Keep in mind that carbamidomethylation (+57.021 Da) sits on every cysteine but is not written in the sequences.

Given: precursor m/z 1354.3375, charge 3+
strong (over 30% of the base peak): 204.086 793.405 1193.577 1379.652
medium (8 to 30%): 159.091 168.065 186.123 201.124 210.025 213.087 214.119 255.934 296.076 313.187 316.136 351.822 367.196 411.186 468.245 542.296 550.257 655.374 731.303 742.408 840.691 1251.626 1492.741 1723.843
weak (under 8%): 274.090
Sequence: NVVTQLSPPTDLSTQSNADTGELTVLWGGANTPDITGYK (90%)
Modified residues: none; Calculated mass: 4059.9913 Da; Precursor error: -0.2 ppm; Share of listed intensity explained: 71%; Cleavages seen: 11 of 38; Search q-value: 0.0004; Observed mass: 4059.991 Da; Residues the ladder does not order: N1-V2, T4-Q5, P8-V25, G28-T32, P33-I35, G37-K39
Peak assignments: 159.091 = Imm-W | 186.123 = a2 | 201.124 = internal-VT | 213.087 = internal-PD | 214.119 = b2 | 313.187 = b3 | 367.196 = y3 | 411.186 = internal-PPTD | 468.245 = y4 | 542.296 = b5 | 655.374 = b6 | 742.408 = b7 | 793.405 = y7 | 1193.577 = y12 | 1379.652 = y13 | 1492.741 = y14

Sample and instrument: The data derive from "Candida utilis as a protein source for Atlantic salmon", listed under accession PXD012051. Species: Salmo salar. The sample: material: blood plasma. Proteins were proteolysed with trypsin. The data come from Q Exactive.